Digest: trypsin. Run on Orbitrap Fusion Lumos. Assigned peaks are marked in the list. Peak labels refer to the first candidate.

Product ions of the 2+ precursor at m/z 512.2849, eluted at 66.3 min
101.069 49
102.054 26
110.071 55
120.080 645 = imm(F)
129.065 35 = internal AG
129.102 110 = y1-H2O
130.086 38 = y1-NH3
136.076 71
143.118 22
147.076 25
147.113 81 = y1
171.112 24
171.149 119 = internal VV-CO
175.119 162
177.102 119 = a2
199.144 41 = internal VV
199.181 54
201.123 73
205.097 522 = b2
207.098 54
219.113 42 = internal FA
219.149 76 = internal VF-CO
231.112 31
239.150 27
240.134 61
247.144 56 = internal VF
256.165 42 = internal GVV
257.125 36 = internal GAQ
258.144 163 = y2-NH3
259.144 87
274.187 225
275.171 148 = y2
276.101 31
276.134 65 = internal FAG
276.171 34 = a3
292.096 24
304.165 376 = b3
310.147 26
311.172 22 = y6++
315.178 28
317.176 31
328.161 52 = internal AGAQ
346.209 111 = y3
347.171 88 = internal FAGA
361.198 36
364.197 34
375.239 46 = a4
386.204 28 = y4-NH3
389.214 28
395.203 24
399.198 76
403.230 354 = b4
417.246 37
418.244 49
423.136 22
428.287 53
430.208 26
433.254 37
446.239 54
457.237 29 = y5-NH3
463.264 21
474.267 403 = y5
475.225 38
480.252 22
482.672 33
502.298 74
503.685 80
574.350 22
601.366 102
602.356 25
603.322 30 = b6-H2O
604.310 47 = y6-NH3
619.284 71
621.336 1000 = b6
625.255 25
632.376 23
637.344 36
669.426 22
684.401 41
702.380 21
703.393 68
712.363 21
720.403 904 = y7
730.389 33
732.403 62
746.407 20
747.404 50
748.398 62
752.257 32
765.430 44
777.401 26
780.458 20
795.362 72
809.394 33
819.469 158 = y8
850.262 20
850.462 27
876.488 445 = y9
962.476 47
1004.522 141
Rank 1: FGVVFAGAQK, probability 99%
Modified residues: none; Molecular formula: C49H74N12O12; Mass error: +0.3 ppm; Bonds covered: 9 of 9; Source protein: phosphoserine transaminase (g.21262, A0A1B6FLF7); Observed mass: 1022.555 Da; Residues whose order the peaks leave open: none
Looks chimeric with: SGMM[+15.9949]VIDVR, charge 2, m/z 512.25; its peaks: y1 175.119, y2 274.187, b3 276.101, y3 389.214, b4 423.136, y4 502.298, y5 601.366, y6 748.398